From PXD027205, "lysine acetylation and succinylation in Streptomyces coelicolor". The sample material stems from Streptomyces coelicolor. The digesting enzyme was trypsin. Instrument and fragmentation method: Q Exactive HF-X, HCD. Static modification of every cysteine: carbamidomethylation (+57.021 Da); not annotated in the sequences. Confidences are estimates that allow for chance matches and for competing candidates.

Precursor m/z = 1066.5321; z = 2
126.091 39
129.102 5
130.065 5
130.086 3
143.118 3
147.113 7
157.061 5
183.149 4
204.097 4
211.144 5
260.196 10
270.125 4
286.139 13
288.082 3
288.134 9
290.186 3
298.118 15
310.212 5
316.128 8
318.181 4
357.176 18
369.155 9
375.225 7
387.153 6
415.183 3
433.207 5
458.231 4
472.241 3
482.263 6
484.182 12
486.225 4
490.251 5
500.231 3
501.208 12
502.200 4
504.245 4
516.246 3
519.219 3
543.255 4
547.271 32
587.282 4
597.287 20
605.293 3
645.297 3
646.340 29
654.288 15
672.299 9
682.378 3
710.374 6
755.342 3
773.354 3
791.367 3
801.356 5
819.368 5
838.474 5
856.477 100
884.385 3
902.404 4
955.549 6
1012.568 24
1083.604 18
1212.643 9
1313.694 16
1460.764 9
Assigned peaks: y1 at 147.113, y2 at 260.196, y3 at 375.225, y4 at 490.251, y5 at 547.271, y6 at 646.340, y8 at 856.477, y9 at 955.549, y10 at 1012.568, y11 at 1083.604, y12 at 1212.643, y13 at 1313.694, y14 at 1460.764, b2 at 316.128, b5 at 672.299, b6 at 819.368, y1-H2O at 129.102, y1-NH3 at 130.086, y4-H2O at 472.241, y8-H2O at 838.474, b2-H2O at 298.118, b3-H2O at 369.155, b4-H2O at 484.182, b5-H2O at 654.288, b6-H2O at 801.356, b7-H2O at 902.404, a2 at 288.134, a6 at 791.367, int. PI-CO at 183.149, int. PI at 211.144, int. DK(ac) at 286.139, int. GDD at 288.082, int. K(ac)F-CO at 290.186, int. VPI at 310.212, int. K(ac)F at 318.181, int. ADK(ac) at 357.176, int. VGDD at 387.153, int. DK(ac)F at 433.207, int. PIVGD at 482.263, int. ADK(ac)F at 504.245, int. WADK(ac) at 543.255, int. PIVGDD at 597.287, imm K(ac)-NH3 at 126.091, imm K(ac) at 143.118
ID: EWADK(ac)FTEAGVPIVGDDIK
Confidence: 0.99
Monoisotopic mass: 2131.0474 Da
Precursor error: +1.1 ppm
Matched intensity: 86%
Bonds covered: 14 of 18
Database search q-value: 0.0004
Taxon: Streptomyces coelicolor
Observed mass: 2131.050 Da